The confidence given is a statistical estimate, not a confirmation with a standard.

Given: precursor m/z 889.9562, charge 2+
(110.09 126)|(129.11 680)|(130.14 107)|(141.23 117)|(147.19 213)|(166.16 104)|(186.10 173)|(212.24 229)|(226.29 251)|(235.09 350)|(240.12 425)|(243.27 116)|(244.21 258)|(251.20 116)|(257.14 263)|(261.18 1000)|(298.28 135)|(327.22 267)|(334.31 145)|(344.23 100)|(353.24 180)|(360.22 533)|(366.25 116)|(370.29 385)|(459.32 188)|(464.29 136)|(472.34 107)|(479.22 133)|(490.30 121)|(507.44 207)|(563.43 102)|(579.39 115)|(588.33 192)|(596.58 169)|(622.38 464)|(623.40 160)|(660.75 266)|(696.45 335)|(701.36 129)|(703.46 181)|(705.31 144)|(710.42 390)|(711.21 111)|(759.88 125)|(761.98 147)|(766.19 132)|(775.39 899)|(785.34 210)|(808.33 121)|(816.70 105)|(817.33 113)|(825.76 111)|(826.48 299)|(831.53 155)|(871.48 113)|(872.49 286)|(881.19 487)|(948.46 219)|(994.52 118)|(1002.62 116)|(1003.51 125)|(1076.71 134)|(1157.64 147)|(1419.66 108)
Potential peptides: {"AK[+57.0215]LHDYYKDEVVNK": "toss-up, 60%", "[+57.0215]-AKLHDYYKDEVVNK": "long shot, 30%"}
Neutral mass: 1777.898 Da
Fragment matches, taking the likeliest candidate:
(110.09 126) "immonium H"|(129.11 680) "y1-H2O"|(130.14 107) "?"|(141.23 117) "?"|(147.19 213) "y1"|(166.16 104) "?"|(186.10 173) "?"|(212.24 229) "?"|(226.29 251) "?"|(235.09 350) "?"|(240.12 425) "b2-NH3"|(243.27 116) "?"|(244.21 258) "y2-NH3"|(251.20 116) "?"|(257.14 263) "b2"|(261.18 1000) "y2"|(298.28 135) "?"|(327.22 267) "?"|(334.31 145) "?"|(344.23 100) "?"|(353.24 180) "b3-NH3"|(360.22 533) "y3"|(366.25 116) "?"|(370.29 385) "b3"|(459.32 188) "y4"|(464.29 136) "?"|(472.34 107) "?"|(479.22 133) "?"|(490.30 121) "b4-NH3"|(507.44 207) "b4"|(563.43 102) "?"|(579.39 115) "y9^2"|(588.33 192) "y5"|(596.58 169) "?"|(622.38 464) "b5"|(623.40 160) "b5+i"|(660.75 266) "?"|(696.45 335) "y11-H2O^2"|(701.36 129) "?"|(703.46 181) "y6"|(705.31 144) "y11^2"|(710.42 390) "b11^2"|(711.21 111) "?"|(759.88 125) "b12^2"|(761.98 147) "y12^2"|(766.19 132) "?"|(775.39 899) "?"|(785.34 210) "b6"|(808.33 121) "?"|(816.70 105) "?"|(817.33 113) "?"|(825.76 111) "?"|(826.48 299) "?"|(831.53 155) "y7"|(871.48 113) "?"|(872.49 286) "?"|(881.19 487) "prec-H2O^2"|(948.46 219) "b7"|(994.52 118) "y8"|(1002.62 116) "?"|(1003.51 125) "?"|(1076.71 134) "b8"|(1157.64 147) "y9"|(1419.66 108) "b11"

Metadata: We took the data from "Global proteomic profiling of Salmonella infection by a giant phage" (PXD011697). The sample under study is from Salmonella phage SPN3US. Sample conditions: material: cells; medium: M9CA medium with glucose. Proteins were digested with trypsin. Instrument for these spectra: Orbitrap Fusion Lumos. Fragment tolerance: 0.5 m/z.